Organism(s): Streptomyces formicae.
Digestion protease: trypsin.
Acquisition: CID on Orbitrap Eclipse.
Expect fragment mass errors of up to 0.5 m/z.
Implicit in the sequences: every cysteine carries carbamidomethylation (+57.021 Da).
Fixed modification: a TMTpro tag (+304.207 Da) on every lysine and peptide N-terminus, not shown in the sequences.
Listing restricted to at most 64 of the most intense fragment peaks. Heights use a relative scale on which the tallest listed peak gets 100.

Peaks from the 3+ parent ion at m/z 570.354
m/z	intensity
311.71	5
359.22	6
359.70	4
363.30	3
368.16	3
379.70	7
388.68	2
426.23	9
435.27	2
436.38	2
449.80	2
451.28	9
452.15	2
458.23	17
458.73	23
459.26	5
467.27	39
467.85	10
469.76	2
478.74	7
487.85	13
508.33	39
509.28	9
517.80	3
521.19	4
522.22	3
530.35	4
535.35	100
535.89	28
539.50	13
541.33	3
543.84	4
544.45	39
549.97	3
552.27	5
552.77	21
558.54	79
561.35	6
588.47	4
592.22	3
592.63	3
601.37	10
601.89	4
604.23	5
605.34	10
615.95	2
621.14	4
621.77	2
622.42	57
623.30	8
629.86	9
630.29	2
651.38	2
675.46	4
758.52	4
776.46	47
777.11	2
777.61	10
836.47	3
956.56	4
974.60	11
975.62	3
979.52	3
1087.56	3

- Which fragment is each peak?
  y3^2 at 311.71, y1 at 451.28, y1 M+1 at 452.15, y6-NH3^2 or y6-H2O^2 at 458.73, y6^2 at 467.27, b7^2 at 487.85, y2 at 508.33, y2 M+1 at 509.28, y7^2 at 517.80, b8-H2O^2 at 535.35, b8^2 at 544.45, y8-NH3^2 or y8-H2O^2 at 552.77, y8^2 at 561.35, b3 at 588.47, b9^2 at 601.37, y3-NH3 at 605.34, y3 at 622.42, y3 M+1 at 623.30, b10^2 at 629.86, b4 at 675.46, b5 at 776.46, y5 at 836.47, b7-H2O at 956.56, b7 at 974.60, b7 M+1 at 975.62, b8 at 1087.56

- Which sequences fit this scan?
  LGISTPTINGK
Probability: 99%

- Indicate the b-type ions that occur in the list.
  b3, b4, b5, b7, b8, b9 and b10.